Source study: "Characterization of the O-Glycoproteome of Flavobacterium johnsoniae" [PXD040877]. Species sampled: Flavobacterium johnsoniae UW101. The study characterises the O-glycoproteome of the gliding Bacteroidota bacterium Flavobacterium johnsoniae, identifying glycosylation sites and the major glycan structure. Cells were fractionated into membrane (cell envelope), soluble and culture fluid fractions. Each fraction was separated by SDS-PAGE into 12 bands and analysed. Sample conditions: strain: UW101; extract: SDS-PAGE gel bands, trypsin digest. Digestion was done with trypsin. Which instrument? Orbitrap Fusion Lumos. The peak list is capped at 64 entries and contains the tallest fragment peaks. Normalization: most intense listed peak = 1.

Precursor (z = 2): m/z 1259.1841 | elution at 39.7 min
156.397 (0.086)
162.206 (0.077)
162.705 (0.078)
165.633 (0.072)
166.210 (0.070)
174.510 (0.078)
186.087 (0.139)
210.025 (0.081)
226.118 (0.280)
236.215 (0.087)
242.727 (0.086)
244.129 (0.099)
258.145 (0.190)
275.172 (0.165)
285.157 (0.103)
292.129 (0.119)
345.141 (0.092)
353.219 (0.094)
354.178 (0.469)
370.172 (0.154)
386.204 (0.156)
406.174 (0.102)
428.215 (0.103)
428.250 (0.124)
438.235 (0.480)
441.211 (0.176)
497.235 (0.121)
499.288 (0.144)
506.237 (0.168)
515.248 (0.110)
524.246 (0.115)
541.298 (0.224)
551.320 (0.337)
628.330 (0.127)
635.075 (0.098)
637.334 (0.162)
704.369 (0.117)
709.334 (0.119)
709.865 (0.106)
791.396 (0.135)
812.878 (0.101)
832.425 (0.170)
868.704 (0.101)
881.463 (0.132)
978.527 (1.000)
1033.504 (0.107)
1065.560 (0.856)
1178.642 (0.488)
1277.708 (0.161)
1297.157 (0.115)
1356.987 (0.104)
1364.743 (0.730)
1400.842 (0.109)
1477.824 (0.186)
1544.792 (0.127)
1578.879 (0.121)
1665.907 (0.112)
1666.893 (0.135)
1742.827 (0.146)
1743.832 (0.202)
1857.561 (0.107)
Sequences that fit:
- ITVNAPQQSTISVISPSGSVIYQK | 99%
PTMs: none
Theoretical neutral mass: 2516.3486 Da
Error: +2.0 ppm
Cleavages seen: 13 of 23
Species: Flavobacterium johnsoniae
Identified fragments: y2 = 275.17 | y3 = 438.24 | y4 = 551.32 | y9 = 978.53 | y10 = 1065.56 | y11 = 1178.64 | y12 = 1277.71 | y13 = 1364.74 | y14 = 1477.82 | y15 = 1578.88 | y16 = 1665.91 | b4 = 428.25 | b5 = 499.29 | y2-17 = 258.15 | int NA = 186.09 | int PQ = 226.12 | int GSV = 244.13 | int VNA = 285.16 | int YQ = 292.13 | int PQQ = 354.18 | int TVNA = 386.20 | int PSGSV = 428.22 | int PQQS = 441.21 | int PSGSVI = 541.30